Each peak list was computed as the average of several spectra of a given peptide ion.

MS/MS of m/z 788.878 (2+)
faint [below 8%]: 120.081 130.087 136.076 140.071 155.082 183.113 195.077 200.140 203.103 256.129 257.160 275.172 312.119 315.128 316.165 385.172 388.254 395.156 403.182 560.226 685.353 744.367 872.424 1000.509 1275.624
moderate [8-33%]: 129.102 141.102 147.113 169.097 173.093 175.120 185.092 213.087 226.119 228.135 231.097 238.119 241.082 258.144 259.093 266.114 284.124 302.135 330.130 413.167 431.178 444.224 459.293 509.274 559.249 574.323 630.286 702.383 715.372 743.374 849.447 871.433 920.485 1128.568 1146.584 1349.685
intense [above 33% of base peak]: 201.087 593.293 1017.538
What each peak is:
| m/z | ion |
|---|---|
| 147.11 | y1 +K |
| 275.17 | y2 +Q |
| 388.25 | y3 +L |
| 459.29 | y4 +A |
| 574.32 | y5 +D |
| 702.38 | y6 +Q |
| 849.45 | y7 +F |
| 920.49 | y8 +A |
| 1017.54 | y9 +P |
| 509.27 | y9++ |
| 1146.58 | y10 +E |
| 1275.62 | y11 +E |
| 231.10 | b2 +ET |
| 302.14 | b3 +A |
| 431.18 | b4 +E |
| 560.23 | b5 +E |
| 129.10 | y1-H2O |
| 130.09 | y1-NH3 |
| 257.16 | y2-H2O |
| 258.14 | y2-NH3 |
| 685.35 | y6-NH3 |
| 1000.51 | y9-NH3 |
| 1128.57 | y10-H2O |
| 213.09 | b2-H2O |
| 284.12 | b3-H2O |
| 413.17 | b4-H2O |
| 203.10 | a2 |
| 403.18 | a4 |
| 141.10 | int(PA-CO) |
| 155.08 | int(TA-H2O) |
| 169.10 | int(PA) |
| 173.09 | int(TA) |
| 201.09 | int(AE) |
| 241.08 | int(EE-H2O) |
| 259.09 | int(EE) |
| 312.12 | int(AEE-H2O) |
| 315.13 | int(QDA) |
| 316.17 | int(PAF) |
| 330.13 | int(AEE) |
| 444.22 | int(PAFQ) |
| 559.25 | int(PAFQD) |
| 630.29 | int(PAFQDA) |
| 120.08 | immonium F |
Rank 1: ETAEEPAFQDALQK, firm, 99%
Modified residues: none
Matched intensity: 73%
Bond coverage: 12 of 13
Residues the ladder does not order: E1-T2

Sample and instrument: Material from Escherichia coli was analysed. Peptide fragmentation: HCD.